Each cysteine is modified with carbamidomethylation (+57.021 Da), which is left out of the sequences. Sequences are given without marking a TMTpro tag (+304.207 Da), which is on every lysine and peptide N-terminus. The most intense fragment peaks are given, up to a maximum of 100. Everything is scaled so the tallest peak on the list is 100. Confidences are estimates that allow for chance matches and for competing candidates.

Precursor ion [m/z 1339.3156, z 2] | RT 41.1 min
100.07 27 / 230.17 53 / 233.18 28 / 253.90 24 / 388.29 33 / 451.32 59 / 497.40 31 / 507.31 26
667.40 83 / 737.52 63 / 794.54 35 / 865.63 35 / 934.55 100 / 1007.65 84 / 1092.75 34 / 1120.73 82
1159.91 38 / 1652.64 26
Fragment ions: 451.32 (y1+), 667.40 (y3+), 737.52 (b1+), 794.54 (b2+), 934.55 (y6+), 1007.65 (b4+), 1120.73 (b5+)
Top hit: KGVNLPGAAVDLPAVSEK (confidence 90%)
PTMs: only the fixed ones | Molecular formula: C102[13C]21H208N24[15N]6O34 | Calculated mass: 2676.5996 Da | Precursor mass error: +6.4 ppm | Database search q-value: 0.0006 | Protein match: Pyruvate kinase PKM (Pkm, P52480) | Location: 207-224 | Measured neutral mass: 2676.617 Da

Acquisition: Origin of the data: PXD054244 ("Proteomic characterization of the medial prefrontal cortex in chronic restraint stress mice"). Organism: Mus musculus. The sample: material: medial prefrontal cortex. Peptides were produced with trypsin as the protease. The mass spectrometer used for acquisition was Orbitrap Fusion Lumos.